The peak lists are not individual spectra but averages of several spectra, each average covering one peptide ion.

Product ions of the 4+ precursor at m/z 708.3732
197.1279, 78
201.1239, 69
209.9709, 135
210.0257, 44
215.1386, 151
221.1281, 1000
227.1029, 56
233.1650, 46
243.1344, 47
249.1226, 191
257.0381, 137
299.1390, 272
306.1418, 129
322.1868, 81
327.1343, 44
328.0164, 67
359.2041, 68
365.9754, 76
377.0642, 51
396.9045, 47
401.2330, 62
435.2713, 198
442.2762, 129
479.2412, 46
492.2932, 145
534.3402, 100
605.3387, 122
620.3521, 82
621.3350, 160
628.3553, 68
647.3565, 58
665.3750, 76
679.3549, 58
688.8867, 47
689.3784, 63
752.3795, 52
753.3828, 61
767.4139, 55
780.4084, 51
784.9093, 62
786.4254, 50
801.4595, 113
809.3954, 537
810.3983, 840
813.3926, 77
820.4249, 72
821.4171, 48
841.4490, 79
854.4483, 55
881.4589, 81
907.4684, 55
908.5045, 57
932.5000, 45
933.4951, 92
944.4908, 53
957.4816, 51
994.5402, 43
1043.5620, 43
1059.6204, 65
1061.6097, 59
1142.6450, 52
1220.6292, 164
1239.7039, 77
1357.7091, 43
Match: PVRYYQGTPSPVKHPELTDMVIFR
Confidence in the match: 0.99
PTMs: none
Backbone bonds with an ion: 14 of 23
Source protein: Isocitrate dehydrogenase [NADP] (icd, P08200)
Protein's organism: Escherichia coli
Fragment matches:
y2: 322.1868
y3: 435.2713
y4: 534.3402
y5: 665.3750
y6: 780.4084
y7: 881.4589
y8: 994.5402
y10: 1220.6292
y11: 1357.7091
y14++: 841.4490
y16++: 933.4951
b2: 197.1279
b5: 679.3549
b15++: 854.4483

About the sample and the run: Sample: Escherichia coli. Peptide fragmentation: HCD.